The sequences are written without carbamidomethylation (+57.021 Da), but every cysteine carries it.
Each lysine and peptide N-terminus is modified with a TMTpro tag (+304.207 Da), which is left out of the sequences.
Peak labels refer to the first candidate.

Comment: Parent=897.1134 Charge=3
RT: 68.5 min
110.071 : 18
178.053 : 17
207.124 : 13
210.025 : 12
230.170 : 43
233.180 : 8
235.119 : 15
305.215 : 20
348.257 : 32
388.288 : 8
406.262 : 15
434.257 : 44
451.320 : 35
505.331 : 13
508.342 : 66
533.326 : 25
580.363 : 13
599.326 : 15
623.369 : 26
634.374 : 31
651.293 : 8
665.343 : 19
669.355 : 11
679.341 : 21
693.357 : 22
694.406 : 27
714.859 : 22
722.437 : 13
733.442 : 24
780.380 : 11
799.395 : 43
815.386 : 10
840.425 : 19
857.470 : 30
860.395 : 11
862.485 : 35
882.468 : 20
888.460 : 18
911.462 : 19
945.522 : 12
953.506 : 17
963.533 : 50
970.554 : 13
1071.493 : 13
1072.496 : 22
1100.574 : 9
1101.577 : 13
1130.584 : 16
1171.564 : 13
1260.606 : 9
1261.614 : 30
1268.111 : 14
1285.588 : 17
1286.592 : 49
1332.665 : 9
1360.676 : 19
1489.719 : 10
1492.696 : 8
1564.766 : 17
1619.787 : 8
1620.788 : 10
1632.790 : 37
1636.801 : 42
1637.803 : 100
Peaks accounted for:
- y1 +K, 451.320
- y2 +E, 580.363
- y3 +N, 694.406
- y4 +Y, 857.470
- y5 +L, 970.554
- y6 +C, 1130.584
- y7 +M, 1261.614
- y8 +A, 1332.665
- y9 +C, 1492.696
- y10(2+) +H, 815.386
- b1 +T, 406.262
- b2 +V, 505.331
- b3 +E, 634.374
- b4 +V, 733.442
- b5 +E, 862.485
- b6 +T, 963.533
- b8(2+) +PH, 599.326
- b9(2+) +C, 679.341
- b10(2+) +A, 714.859
- b11(2+) +M, 780.380
- b12(2+) +C, 860.395
- b6-18, 945.522
- H immonium, 110.071
- intact tag, 305.215
Sequences that fit:
1. TVEVETPHCAMCLYNEK | 0.99
Mods: only the fixed ones
Elemental formula: C103[13C]14H187N25[15N]4O36S3
Intensity explained: 35%
Cleavages seen: 16 of 16
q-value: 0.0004
Protein: ATP-sensitive inward rectifier potassium channel 1 (Kcnj1, O88335)
Location: 328-344

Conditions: Organisms in this study: Acyrthosiphon pisum and Mus musculus. Carbonate membrane enrichment, NEM blocking of free cysteines, Lys-C/trypsin digestion, TMTpro labelling, SDC acid precipitation, DTT de-palmitoylation and iodoacetamide alkylation, high-pH RP fractionation into 20 fractions; nanoLC C18, Orbitrap Exploris 480, HCD. Sample details: material: tissue membrane protein fraction (pooled TMT mix of six tissues); tmt channels: kidney, heart, brain, liver, brown adipose tissue, white adipose tissue (2 replicates each), tissue mixture; extract: SDC-ACE enriched de-palmitoylated peptides; method: TMTpro labelling, high pH RP fractionation, Orbitrap Exploris 480, HCD; fraction: high pH fraction 04. The digestion used trypsin. Dissociation method: HCD.